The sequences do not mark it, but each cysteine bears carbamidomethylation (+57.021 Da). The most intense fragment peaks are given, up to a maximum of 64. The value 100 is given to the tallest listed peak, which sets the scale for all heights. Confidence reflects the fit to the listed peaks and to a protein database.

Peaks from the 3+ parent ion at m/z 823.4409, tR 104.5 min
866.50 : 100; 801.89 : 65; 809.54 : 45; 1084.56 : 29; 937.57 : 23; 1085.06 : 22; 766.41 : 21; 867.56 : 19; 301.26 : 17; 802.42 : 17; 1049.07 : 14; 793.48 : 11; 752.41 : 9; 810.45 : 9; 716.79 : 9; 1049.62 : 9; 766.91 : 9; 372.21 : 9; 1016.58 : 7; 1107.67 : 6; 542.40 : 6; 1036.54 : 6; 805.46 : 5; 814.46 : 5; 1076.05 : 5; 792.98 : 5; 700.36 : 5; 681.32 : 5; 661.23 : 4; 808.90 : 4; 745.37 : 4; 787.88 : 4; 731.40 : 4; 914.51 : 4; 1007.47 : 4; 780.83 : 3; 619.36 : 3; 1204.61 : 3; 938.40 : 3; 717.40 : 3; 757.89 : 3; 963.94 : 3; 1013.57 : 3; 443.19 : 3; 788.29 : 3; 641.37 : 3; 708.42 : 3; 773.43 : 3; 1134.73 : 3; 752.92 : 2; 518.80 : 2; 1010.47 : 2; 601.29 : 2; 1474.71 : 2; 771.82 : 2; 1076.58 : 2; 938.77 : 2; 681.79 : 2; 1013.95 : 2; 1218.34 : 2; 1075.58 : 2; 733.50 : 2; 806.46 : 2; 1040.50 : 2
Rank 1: VKDFLDNPDAFVAVAGPAVVAAPGK
Probability correct: 0.90
Also possible: none
PTMs: none
Calculated monoisotopic mass: 2467.3111 Da
Mass error: -4.1 ppm
Bond coverage: 10 of 24
From protein: 60S acidic ribosomal protein P0 (AB1Y20_015062, A0AB34JZA0)
Residues: 264-288
Taxon: Prymnesium parvum
Stretches of unproven order: V1-V12, P17-A18, P23-K25
Identified fragments: 866.50 [y(10)] | 801.89 [b(15)^2] | 809.54 [y(9)] | 1084.56 [b(22)^2] | 937.57 [y(11)] | 766.41 [b(14)^2] | 867.56 [y(10) iso1] | 301.26 [y(3)] | 1049.07 [b(21)^2] | 810.45 [y(9) iso1] | 716.79 [b(13)^2] | 372.21 [y(4)] | 1107.67 [y(13)] | 542.40 [y(6)] | 1036.54 [y(12)] | 814.46 [b(7)-H2O] | 792.98 [b(15)-H2O^2] | 700.36 [b(6)-H2O] | 681.32 [b(12)^2] | 914.51 [b(18)^2] | 938.40 [y(11) iso1] | 963.94 [b(19)^2] | 1013.57 [b(20)^2] | 443.19 [y(5)] | 641.37 [y(7)] | 518.80 [y(12)^2]

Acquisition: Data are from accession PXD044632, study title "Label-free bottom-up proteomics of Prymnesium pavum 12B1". The sample was obtained from Prymnesium parvum. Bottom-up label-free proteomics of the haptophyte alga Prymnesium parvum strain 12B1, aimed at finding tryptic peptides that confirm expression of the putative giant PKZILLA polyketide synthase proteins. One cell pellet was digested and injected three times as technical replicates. Experimental condition: strain: 12B1; material: lyophilized cell pellet; extract: tryptic peptides (urea/SDS lysate). Peptides were generated by digestion with trypsin. Setup: Orbitrap Fusion, CID. The fragment scans are low resolution (about ±0.5 m/z).